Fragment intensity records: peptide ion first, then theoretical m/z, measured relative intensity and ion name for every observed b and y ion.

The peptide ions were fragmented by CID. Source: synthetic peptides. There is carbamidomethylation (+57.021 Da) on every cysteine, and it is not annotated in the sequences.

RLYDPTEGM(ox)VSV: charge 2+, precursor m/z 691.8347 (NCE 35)
mass=205.118, height=6 [y2]
mass=270.192, height=1 [b2]
mass=304.187, height=6 [y3]
mass=433.256, height=11 [b3]
mass=438.217, height=1 [b7^2]
mass=451.222, height=2 [y4]
mass=466.727, height=1 [b8^2]
mass=508.244, height=9 [y5]
mass=540.245, height=29 [b9^2]
mass=548.283, height=31 [b4]
mass=589.779, height=73 [b10^2]
mass=633.295, height=100 [b11^2]
mass=637.286, height=5 [y6]
mass=645.336, height=2 [b5]
mass=738.334, height=1 [y7]
mass=746.383, height=9 [b6]
mass=835.387, height=25 [y8]
mass=875.426, height=20 [b7]
mass=932.447, height=3 [b8]
mass=950.414, height=9 [y9]
mass=1079.483, height=20 [b9]
mass=1113.477, height=1 [y10]
mass=1178.551, height=32 [b10]
mass=1265.583, height=1 [b11]

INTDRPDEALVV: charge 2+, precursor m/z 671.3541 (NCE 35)
mass=217.155, height=4 [y2]
mass=228.134, height=1 [b2]
mass=329.182, height=1 [b3]
mass=330.239, height=1 [y3]
mass=349.185, height=1 [b6^2]
mass=401.276, height=1 [y4]
mass=406.698, height=1 [b7^2]
mass=444.209, height=1 [b4]
mass=449.753, height=1 [y8^2]
mass=471.220, height=1 [b8^2]
mass=506.738, height=9 [b9^2]
mass=530.318, height=1 [y5]
mass=557.791, height=1 [y10^2]
mass=563.280, height=41 [b10^2]
mass=600.310, height=2 [b5]
mass=612.815, height=100 [b11^2]
mass=614.812, height=1 [y11^2]
mass=645.345, height=1 [y6]
mass=697.363, height=1 [b6]
mass=742.398, height=1 [y7]
mass=812.390, height=2 [b7]
mass=898.499, height=1 [y8]
mass=941.432, height=2 [b8]
mass=1012.469, height=7 [b9]
mass=1013.526, height=3 [y9]
mass=1114.574, height=1 [y10]
mass=1125.553, height=22 [b10]
mass=1224.622, height=1 [b11]
mass=1228.617, height=1 [y11]

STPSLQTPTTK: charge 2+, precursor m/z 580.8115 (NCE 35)
mass=189.087, height=1 [b2]
mass=248.160, height=1 [y2]
mass=286.140, height=1 [b3]
mass=338.187, height=1 [y6^2]
mass=349.208, height=1 [y3]
mass=373.172, height=1 [b4]
mass=446.261, height=3 [y4]
mass=486.772, height=100 [y9^2]
mass=537.295, height=1 [y10^2]
mass=547.309, height=3 [y5]
mass=614.314, height=1 [b6]
mass=675.367, height=3 [y6]
mass=715.362, height=2 [b7]
mass=788.451, height=1 [y7]
mass=812.415, height=1 [b8]
mass=875.483, height=1 [y8]
mass=913.463, height=1 [b9]
mass=972.536, height=8 [y9]
mass=1014.510, height=3 [b10]

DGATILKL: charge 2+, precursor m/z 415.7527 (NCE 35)
mass=132.102, height=31 [y1]
mass=173.056, height=15 [b2]
mass=244.093, height=18 [b3]
mass=260.197, height=62 [y2]
mass=294.210, height=7 [y5^2]
mass=329.729, height=4 [y6^2]
mass=345.140, height=18 [b4]
mass=350.205, height=81 [b7^2]
mass=358.239, height=1 [y7^2]
mass=373.281, height=64 [y3]
mass=458.225, height=28 [b5]
mass=486.365, height=48 [y4]
mass=571.309, height=74 [b6]
mass=587.413, height=58 [y5]
mass=658.450, height=14 [y6]
mass=699.404, height=100 [b7]
mass=715.471, height=4 [y7]

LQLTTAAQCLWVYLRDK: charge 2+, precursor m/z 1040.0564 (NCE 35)
mass=355.234, height=5 [b3]
mass=418.241, height=12 [y3]
mass=456.282, height=3 [b4]
mass=531.325, height=20 [y4]
mass=546.814, height=1 [y8^2]
mass=557.329, height=1 [b5]
mass=628.366, height=5 [b6]
mass=694.388, height=100 [y5]
mass=699.404, height=7 [b7]
mass=726.377, height=5 [y11^2]
mass=761.895, height=2 [y12^2]
mass=793.457, height=72 [y6]
mass=812.419, height=18 [y13^2]
mass=827.462, height=8 [b8]
mass=862.943, height=46 [y14^2]
mass=909.490, height=7 [b15^2]
mass=919.485, height=79 [y15^2]
mass=967.004, height=14 [b16^2]
mass=979.536, height=74 [y7]
mass=983.514, height=11 [y16^2]
mass=987.493, height=10 [b9]
mass=1092.620, height=29 [y8]
mass=1100.577, height=11 [b10]
mass=1252.651, height=70 [y9]
mass=1286.656, height=10 [b11]
mass=1380.709, height=62 [y10]
mass=1385.725, height=16 [b12]
mass=1451.746, height=79 [y11]
mass=1522.783, height=47 [y12]
mass=1548.788, height=5 [b13]
mass=1623.831, height=39 [y13]
mass=1661.872, height=4 [b14]
mass=1724.879, height=22 [y14]
mass=1817.973, height=3 [b15]
mass=1837.963, height=19 [y15]
mass=1933.000, height=7 [b16]

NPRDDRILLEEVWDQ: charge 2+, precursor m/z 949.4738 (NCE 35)
mass=368.204, height=1 [b3]
mass=434.225, height=1 [b7^2]
mass=448.183, height=1 [y3]
mass=483.231, height=7 [b4]
mass=490.767, height=1 [b8^2]
mass=547.251, height=1 [y4]
mass=547.309, height=1 [b9^2]
mass=598.258, height=8 [b5]
mass=611.831, height=4 [b10^2]
mass=676.294, height=7 [y5]
mass=676.352, height=7 [b11^2]
mass=708.362, height=1 [y11^2]
mass=725.886, height=4 [b12^2]
mass=754.359, height=1 [b6]
mass=765.875, height=1 [y12^2]
mass=805.336, height=2 [y6]
mass=818.926, height=5 [b13^2]
mass=843.926, height=8 [y13^2]
mass=867.443, height=22 [b7]
mass=876.439, height=100 [b14^2]
mass=892.452, height=2 [y14^2]
mass=918.420, height=2 [y7]
mass=980.527, height=1 [b8]
mass=1031.504, height=1 [y8]
mass=1093.611, height=1 [b9]
mass=1144.589, height=1 [y9]
mass=1222.654, height=1 [b10]
mass=1300.690, height=9 [y10]
mass=1351.696, height=1 [b11]
mass=1415.717, height=10 [y11]
mass=1450.765, height=1 [b12]
mass=1530.743, height=2 [y12]
mass=1751.871, height=1 [b14]

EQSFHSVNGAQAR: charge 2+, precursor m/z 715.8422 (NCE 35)
mass=246.156, height=3 [y2]
mass=258.108, height=3 [b2]
mass=345.140, height=3 [b3]
mass=358.196, height=1 [y7^2]
mass=374.215, height=6 [y3]
mass=408.188, height=1 [b7^2]
mass=445.252, height=4 [y4]
mass=465.209, height=1 [b8^2]
mass=470.241, height=21 [y9^2]
mass=492.209, height=2 [b4]
mass=493.720, height=1 [b9^2]
mass=502.273, height=22 [y5]
mass=529.239, height=3 [b10^2]
mass=543.776, height=10 [y10^2]
mass=587.292, height=41 [y11^2]
mass=593.268, height=3 [b11^2]
mass=616.316, height=52 [y6]
mass=628.786, height=4 [b12^2]
mass=629.268, height=24 [b5]
mass=651.321, height=18 [y12^2]
mass=715.385, height=1 [y7]
mass=802.417, height=100 [y8]
mass=815.368, height=11 [b7]
mass=929.411, height=7 [b8]
mass=939.476, height=62 [y9]
mass=986.433, height=1 [b9]
mass=1057.470, height=5 [b10]
mass=1086.544, height=12 [y10]
mass=1173.576, height=14 [y11]
mass=1185.528, height=3 [b11]
mass=1256.565, height=5 [b12]
mass=1301.635, height=1 [y12]

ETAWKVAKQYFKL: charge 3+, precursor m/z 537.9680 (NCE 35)
mass=204.136, height=1 [y3^2]
mass=231.098, height=10 [b2]
mass=260.197, height=15 [y2]
mass=285.668, height=1 [y4^2]
mass=302.135, height=1 [b3]
mass=349.697, height=19 [y5^2]
mass=358.192, height=2 [b6^2]
mass=407.265, height=13 [y3]
mass=413.745, height=8 [y6^2]
mass=449.263, height=16 [y7^2]
mass=488.214, height=30 [b4]
mass=498.797, height=28 [y8^2]
mass=562.845, height=28 [y9^2]
mass=570.329, height=22 [y4]
mass=603.319, height=2 [b10^2]
mass=616.309, height=2 [b5]
mass=655.885, height=30 [y10^2]
mass=676.854, height=10 [b11^2]
mass=691.403, height=100 [y11^2]
mass=698.387, height=32 [y5]
mass=715.377, height=2 [b6]
mass=740.901, height=75 [b12^2]
mass=786.414, height=3 [b7]
mass=826.482, height=3 [y6]
mass=897.519, height=13 [y7]
mass=914.509, height=5 [b8]
mass=996.588, height=2 [y8]
mass=1352.700, height=1 [b11]

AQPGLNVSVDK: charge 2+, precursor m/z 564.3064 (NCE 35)
mass=200.103, height=15 [b2]
mass=262.140, height=1 [y2]
mass=274.158, height=1 [y5^2]
mass=297.156, height=1 [b3]
mass=331.179, height=1 [y6^2]
mass=354.177, height=1 [b4]
mass=361.208, height=1 [y3]
mass=416.232, height=1 [y8^2]
mass=448.240, height=1 [y4]
mass=464.759, height=100 [y9^2]
mass=467.261, height=1 [b5]
mass=528.788, height=1 [y10^2]
mass=547.309, height=4 [y5]
mass=581.304, height=1 [b6]
mass=661.352, height=2 [y6]
mass=680.373, height=1 [b7]
mass=767.405, height=1 [b8]
mass=774.436, height=1 [y7]
mass=831.457, height=1 [y8]
mass=866.473, height=3 [b9]
mass=928.510, height=94 [y9]
mass=981.500, height=1 [b10]

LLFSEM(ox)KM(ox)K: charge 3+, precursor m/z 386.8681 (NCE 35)
mass=147.113, height=1 [y1]
mass=227.175, height=9 [b2]
mass=285.143, height=1 [y4^2]
mass=294.148, height=1 [y2]
mass=349.664, height=1 [y5^2]
mass=374.244, height=1 [b3]
mass=393.180, height=1 [y6^2]
mass=422.243, height=1 [y3]
mass=433.228, height=1 [b7^2]
mass=461.276, height=1 [b4]
mass=466.714, height=100 [y7^2]
mass=506.746, height=1 [b8^2]
mass=523.256, height=18 [y8^2]
mass=569.279, height=1 [y4]
mass=590.318, height=1 [b5]
mass=698.321, height=1 [y5]
mass=785.353, height=1 [y6]
mass=865.449, height=1 [b7]

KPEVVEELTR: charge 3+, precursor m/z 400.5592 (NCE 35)
mass=175.119, height=20 [y1]
mass=195.129, height=5 [y3^2]
mass=226.155, height=3 [b2]
mass=259.650, height=9 [y4^2]
mass=276.167, height=31 [y2]
mass=277.171, height=19 [b5^2]
mass=324.172, height=14 [y5^2]
mass=341.692, height=46 [b6^2]
mass=355.198, height=5 [b3]
mass=373.706, height=4 [y6^2]
mass=389.251, height=100 [y3]
mass=406.213, height=12 [b7^2]
mass=423.240, height=7 [y7^2]
mass=454.266, height=35 [b4]
mass=462.755, height=19 [b8^2]
mass=487.761, height=1 [y8^2]
mass=513.279, height=7 [b9^2]
mass=518.293, height=39 [y4]
mass=536.288, height=4 [y9^2]
mass=553.334, height=37 [b5]
mass=647.336, height=12 [y5]
mass=682.377, height=17 [b6]
mass=746.404, height=1 [y6]
mass=811.420, height=6 [b7]
mass=845.473, height=1 [y7]
mass=924.504, height=1 [b8]